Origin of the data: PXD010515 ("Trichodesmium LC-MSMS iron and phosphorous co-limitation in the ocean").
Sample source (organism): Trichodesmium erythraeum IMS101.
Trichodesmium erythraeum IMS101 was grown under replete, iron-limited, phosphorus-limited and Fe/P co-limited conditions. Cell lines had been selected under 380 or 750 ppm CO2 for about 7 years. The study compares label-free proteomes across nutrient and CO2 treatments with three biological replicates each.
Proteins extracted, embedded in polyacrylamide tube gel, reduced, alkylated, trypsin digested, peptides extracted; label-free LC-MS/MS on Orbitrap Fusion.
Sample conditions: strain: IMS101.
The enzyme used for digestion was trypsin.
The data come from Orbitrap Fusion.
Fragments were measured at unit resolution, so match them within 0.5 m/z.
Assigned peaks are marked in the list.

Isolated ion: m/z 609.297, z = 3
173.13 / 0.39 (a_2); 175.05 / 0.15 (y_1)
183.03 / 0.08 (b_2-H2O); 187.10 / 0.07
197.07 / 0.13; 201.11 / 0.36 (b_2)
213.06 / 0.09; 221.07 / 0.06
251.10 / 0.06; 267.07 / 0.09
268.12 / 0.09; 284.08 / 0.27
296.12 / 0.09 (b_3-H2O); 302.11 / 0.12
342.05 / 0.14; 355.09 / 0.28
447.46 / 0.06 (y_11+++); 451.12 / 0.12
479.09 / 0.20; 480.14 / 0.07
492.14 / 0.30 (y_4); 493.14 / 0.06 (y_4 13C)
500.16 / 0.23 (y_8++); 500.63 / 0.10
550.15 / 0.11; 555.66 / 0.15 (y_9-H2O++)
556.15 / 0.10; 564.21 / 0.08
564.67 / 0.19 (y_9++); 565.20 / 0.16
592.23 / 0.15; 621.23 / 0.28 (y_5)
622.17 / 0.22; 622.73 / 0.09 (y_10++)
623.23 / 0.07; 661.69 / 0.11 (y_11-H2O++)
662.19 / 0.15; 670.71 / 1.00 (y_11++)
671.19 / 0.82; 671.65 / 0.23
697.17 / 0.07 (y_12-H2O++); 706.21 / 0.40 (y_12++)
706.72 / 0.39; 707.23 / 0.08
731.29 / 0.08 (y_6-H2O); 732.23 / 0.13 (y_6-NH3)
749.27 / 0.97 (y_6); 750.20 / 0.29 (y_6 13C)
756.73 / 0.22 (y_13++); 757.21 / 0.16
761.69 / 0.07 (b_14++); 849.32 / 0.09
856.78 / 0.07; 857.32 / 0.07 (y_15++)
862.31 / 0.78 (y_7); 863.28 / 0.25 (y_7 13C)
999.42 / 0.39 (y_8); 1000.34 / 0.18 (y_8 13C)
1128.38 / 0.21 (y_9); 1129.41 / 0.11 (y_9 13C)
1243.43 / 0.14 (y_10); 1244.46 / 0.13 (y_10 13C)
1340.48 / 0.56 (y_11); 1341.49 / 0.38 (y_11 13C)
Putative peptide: ISLTAPDEHIQEGMER
Estimated probability: 99%
Mods: none | Chemical formula: C76H124N22O28S | Explained intensity: 65% | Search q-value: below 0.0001 | Protein: Aminotransferase (Tery_3688, Q10YC5) | Protein positions: 397-412 | Precursor neutral mass: 1824.869 Da | Order taken from the database: G13-M14